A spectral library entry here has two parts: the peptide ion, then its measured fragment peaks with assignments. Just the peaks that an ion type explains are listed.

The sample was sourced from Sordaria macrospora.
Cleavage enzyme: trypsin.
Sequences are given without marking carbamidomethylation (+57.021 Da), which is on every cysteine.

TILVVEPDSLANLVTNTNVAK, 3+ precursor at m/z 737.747
(185.165,24) int. LV-CO, (187.144,85) a2, (201.123,5) y2-NH3, (213.087,5) int. PD, (213.160,29) int. LV, (215.139,63) b2, (216.097,7) int. TN, (218.150,11) y2, (229.118,6) int. VE, (300.119,6) int. PDS
(326.244,5) int. ILV, (328.223,46) b3, (427.291,20) b4, (431.263,8) y4, (441.270,4) int. LVVE, (484.237,5) int. PDSLA, (526.361,7) b5, (532.309,11) y5, (598.283,11) int. PDSLAN, (629.322,5) y6-NH3
(637.394,6) b6-H2O, (646.354,20) y6, (655.396,14) b6, (747.400,100) y7, (846.470,77) y8, (936.494,9) b9-H2O, (954.511,6) b9, (959.545,14) y9, (1073.590,27) y10, (1144.618,17) y11
(1556.805,7) y15
Estimated confidence: confident, 99%

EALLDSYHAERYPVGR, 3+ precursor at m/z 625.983
(173.092,45) a2, (175.118,12) y1, (183.075,20) b2-H2O, (201.087,81) b2, (296.159,16) b3-H2O, (314.170,27) b3, (428.259,15) y4, (542.784,15) y9^2, (620.312,16) p-NH3^3, (667.832,60) y11^2
(725.347,100) y12^2, (781.888,55) y13^2, (838.431,13) y14^2, (930.469,17) y8-NH3, (947.497,19) y8, (1432.663,43) y12-NH3, (1545.737,29) b13
Estimated confidence: confident, 99%